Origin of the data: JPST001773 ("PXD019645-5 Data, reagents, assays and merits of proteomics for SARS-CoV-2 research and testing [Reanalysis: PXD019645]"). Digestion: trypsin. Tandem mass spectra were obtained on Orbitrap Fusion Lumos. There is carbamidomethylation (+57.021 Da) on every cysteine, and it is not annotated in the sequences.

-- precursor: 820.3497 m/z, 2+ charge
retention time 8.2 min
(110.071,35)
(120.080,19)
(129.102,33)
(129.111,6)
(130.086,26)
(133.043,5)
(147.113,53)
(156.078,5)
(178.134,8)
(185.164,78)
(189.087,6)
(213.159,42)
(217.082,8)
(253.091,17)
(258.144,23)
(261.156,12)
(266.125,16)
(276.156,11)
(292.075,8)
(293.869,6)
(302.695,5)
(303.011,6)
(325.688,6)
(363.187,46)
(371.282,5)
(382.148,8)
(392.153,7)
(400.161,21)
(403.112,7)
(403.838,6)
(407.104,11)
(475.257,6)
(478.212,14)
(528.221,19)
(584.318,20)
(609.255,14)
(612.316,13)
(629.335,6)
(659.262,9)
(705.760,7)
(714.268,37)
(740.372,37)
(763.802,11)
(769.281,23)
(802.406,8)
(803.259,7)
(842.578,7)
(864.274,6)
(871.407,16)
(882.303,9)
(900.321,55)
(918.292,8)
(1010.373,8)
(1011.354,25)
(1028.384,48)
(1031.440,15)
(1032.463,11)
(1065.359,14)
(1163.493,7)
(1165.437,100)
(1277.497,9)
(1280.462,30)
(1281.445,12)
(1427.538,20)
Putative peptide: LVFDHQMCMDSEK
Assignment confidence: 0.99
Other candidates: n/a
Chemical formula: C68H106N18O23S3
Theoretical neutral mass: 1638.6840 Da
Precursor mass error: +0.5 ppm
Intensity explained: 84%
Precursor neutral mass: 1638.685 Da
Residues whose order the peaks leave open: none
Interpreted peaks: 110.071 -> Imm-H | 120.080 -> Imm-F | 129.102 -> y1-H2O | 130.086 -> y1-NH3 | 133.043 -> Imm-C(cam) | 147.113 -> y1 | 185.164 -> a2 | 189.087 -> int(SE-CO) | 213.159 -> b2 | 217.082 -> int(SE) | 253.091 -> int(DH) | 258.144 -> y2-H2O | 266.125 -> int(HQ) | 276.156 -> y2 | 292.075 -> int(MC) | 363.187 -> y3 | 400.161 -> int(FDH) | 407.104 -> int(CMD) | 475.257 -> b4 | 478.212 -> y4 | 528.221 -> int(FDHQ) | 584.318 -> a5 | 609.255 -> y5 | 612.316 -> b5 | 705.760 -> y11-NH3++ | 714.268 -> y11++ | 740.372 -> b6 | 763.802 -> y12++ | 769.281 -> y6 | 871.407 -> b7 | 882.303 -> y7-H2O | 900.321 -> y7 | 1010.373 -> y8-H2O | 1011.354 -> y8-NH3 | 1028.384 -> y8 | 1031.440 -> b8 | 1165.437 -> y9 | 1277.497 -> b10 | 1280.462 -> y10 | 1427.538 -> y11